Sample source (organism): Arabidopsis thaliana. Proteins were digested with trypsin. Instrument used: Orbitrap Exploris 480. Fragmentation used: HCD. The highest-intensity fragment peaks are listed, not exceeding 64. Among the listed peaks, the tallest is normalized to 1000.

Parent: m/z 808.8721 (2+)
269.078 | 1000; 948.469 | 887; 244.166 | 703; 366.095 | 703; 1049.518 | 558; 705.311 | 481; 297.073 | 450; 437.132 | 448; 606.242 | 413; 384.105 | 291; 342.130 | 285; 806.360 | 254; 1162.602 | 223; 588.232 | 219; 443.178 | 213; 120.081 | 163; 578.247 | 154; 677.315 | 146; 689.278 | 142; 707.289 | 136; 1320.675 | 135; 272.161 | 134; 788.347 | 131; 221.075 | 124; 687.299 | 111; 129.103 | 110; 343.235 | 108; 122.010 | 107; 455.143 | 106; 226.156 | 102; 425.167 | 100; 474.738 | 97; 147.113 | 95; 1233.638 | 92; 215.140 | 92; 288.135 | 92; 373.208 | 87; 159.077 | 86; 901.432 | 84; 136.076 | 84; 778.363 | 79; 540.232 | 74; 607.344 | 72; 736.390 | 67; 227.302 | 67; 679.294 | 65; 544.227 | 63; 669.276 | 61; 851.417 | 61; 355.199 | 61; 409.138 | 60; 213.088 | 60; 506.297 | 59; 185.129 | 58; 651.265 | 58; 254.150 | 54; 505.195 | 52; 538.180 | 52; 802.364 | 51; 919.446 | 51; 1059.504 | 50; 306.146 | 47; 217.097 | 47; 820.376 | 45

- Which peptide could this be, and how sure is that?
  C[Methylthio]FSALTPDETYVPK
Match confidence: secure, 99%

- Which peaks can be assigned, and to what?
  - 120.081: immonium F
- 122.010: a1
- 129.103: y1-H2O
- 136.076: immonium Y
- 147.113: y1
- 159.077: int SA
- 185.129: int AL
- 213.088: int PD
- 215.140: int LT
- 226.156: y2-H2O
- 244.166: y2
- 254.150: int SAL-H2O
- 269.078: a2
- 272.161: int SAL
- 288.135: int FSA-H2O
- 297.073: b2
- 306.146: int FSA
- 342.130: int PDE
- 343.235: y3
- 366.095: b3-H2O
- 373.208: int SALT
- 384.105: b3
- 437.132: b4-H2O
- 443.178: int TPDE
- 455.143: b4
- 474.738: y8^2
- 506.297: y4
- 606.242: int PDETY
- 607.344: y5
- 651.265: b6-H2O
- 669.276: b6
- 705.311: int PDETYV
- 736.390: y6
- 851.417: y7
- 948.469: y8
- 1049.518: y9
- 1162.602: y10
- 1233.638: y11
- 1320.675: y12

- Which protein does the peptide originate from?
  Albumin (ALB, P02769, Bos taurus), residues 510 to 523.

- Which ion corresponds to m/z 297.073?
  At m/z 297.073: b2, corresponding to the first 2 residues (CF), charge 1+.